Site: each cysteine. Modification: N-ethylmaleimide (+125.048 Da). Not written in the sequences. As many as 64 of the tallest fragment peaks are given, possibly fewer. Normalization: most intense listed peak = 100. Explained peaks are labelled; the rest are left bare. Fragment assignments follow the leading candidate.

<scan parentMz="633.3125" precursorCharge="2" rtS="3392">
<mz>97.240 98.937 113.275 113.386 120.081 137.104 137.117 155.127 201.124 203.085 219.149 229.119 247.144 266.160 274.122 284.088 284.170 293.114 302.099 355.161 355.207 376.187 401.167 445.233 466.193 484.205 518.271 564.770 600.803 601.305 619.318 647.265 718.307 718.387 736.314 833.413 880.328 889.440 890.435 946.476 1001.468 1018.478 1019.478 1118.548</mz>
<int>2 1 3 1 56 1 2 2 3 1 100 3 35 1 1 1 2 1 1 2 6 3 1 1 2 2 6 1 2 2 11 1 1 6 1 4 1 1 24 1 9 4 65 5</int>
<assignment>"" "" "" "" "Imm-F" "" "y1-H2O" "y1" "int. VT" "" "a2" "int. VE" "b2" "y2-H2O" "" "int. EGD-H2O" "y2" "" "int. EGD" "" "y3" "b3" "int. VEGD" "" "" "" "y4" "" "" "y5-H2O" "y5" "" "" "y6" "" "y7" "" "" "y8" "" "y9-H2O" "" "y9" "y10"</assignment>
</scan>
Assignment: FVEGDVTYAEK[Label:13C(6)15N(2)]
ID confidence: 99%
Elemental formula: C51[13C]6H84N10[15N]2O20; Calculated monoisotopic mass: 1264.6067 Da; Matched intensity: 91%; Bond coverage: 10 of 10; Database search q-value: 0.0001; Protein match: T-complex protein 1 subunit theta (CCT8, Q7K3J0); Residues: 226-236; Taxon: Drosophila melanogaster; Precursor neutral mass: 1264.610 Da; Order not fixed by the main ion series: none

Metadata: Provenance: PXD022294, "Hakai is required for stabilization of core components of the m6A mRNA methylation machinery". The sample analysed here came from Drosophila melanogaster. Conditions of this sample: strain: S2R+; material: cells; silac mix: Hakai knockdown (heavy) vs lacZ control knockdown (light), forward. Protein cleavage by trypsin. Fragmentation by HCD; spectra measured on Q Exactive Plus.